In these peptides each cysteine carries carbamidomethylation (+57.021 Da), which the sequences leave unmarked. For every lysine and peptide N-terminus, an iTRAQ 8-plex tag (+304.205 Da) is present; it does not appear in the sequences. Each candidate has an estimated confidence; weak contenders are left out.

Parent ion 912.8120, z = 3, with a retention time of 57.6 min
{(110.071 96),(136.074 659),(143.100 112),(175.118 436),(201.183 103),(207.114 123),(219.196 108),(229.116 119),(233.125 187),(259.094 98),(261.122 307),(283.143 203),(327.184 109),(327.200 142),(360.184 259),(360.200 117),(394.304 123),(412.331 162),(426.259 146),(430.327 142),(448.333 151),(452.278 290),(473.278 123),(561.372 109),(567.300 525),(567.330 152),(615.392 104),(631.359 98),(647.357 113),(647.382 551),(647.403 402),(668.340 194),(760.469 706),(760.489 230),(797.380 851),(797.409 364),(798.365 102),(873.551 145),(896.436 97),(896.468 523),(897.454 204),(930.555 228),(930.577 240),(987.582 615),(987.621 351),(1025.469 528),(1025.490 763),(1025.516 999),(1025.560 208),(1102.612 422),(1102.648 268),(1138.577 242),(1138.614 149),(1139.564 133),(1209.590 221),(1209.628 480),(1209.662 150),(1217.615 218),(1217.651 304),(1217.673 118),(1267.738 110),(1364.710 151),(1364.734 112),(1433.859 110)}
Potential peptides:
  FDTEVELAYFDN(+0.98)GGILPYVIR, 0.99
Modifications: deamidation on N12
Monoisotopic mass: 2735.4001 Da
Precursor error: +5.1 ppm
Cleavages seen: 16 of 20
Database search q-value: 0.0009
Order not fixed by the main ion series: T3-E4, P17-I20
Matched peaks: 1025.52 = b6 | 760.47 = y6 | 136.07 = Y immonium | 987.58 = y9 | 647.38 = y5 | 567.30 = b2 | 896.47 = b5 | 1209.63 = b8 | 175.12 = y1 | 1102.61 = y10 | 797.41 = b4 | 261.12 = internal PY | 1217.65 = y11 | 452.28 = b1 | 1138.58 = b7 | 930.58 = y8 | 233.13 = internal PY-CO | 1364.71 = y12 | 873.55 = y7 | 229.12 = internal EV

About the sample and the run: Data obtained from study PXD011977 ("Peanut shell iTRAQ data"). Species: Arachis hypogaea. Conditions of this sample: run type: fraction series; material: shell; extract: high-pH reversed-phase peptide fraction; itraq channels: mixed treatment conditions. Cleaved with trypsin. Data were collected on TripleTOF 5600.